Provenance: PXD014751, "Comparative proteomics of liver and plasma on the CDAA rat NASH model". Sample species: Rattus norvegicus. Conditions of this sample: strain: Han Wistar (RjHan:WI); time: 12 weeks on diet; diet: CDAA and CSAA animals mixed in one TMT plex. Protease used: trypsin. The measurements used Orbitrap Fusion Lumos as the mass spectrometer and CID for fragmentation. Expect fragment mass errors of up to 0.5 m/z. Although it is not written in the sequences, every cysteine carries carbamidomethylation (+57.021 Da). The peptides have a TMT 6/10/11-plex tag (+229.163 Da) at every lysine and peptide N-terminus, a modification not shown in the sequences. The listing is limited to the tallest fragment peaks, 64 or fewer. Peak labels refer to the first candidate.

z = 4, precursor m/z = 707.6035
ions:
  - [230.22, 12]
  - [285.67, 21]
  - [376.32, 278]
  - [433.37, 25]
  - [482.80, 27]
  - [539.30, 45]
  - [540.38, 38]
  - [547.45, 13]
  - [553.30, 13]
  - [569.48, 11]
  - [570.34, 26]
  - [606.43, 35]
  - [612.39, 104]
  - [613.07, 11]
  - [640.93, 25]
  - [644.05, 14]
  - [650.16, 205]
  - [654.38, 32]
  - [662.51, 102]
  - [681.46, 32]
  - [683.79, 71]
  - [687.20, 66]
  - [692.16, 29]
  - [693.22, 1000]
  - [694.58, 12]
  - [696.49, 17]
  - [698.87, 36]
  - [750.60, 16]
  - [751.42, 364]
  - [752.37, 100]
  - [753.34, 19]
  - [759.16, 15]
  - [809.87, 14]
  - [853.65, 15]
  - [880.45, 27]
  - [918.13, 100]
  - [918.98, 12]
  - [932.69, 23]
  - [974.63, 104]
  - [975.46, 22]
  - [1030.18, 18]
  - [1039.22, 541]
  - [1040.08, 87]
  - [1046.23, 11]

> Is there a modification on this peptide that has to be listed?
No modification to report.

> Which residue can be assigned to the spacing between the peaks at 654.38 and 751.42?
The residue mass of proline (P) is 97.05, which matches the gap of 97.04.

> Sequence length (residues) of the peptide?
The peptide has 21 residues.

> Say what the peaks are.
[(376.32, "y4++"), (433.37, "b7++"), (539.30, "y2"), (553.30, "b3"), (650.16, "b16+++"), (654.38, "y3"), (693.22, "b17+++"), (751.42, "y4"), (752.37, "y4 isotope"), (880.45, "y5"), (918.13, "b15++"), (932.69, "y13++"), (974.63, "b16++"), (1039.22, "b17++")]

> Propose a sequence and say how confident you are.
#1 VHSPSGAVEECHVSELEPDKY (confident, 99%)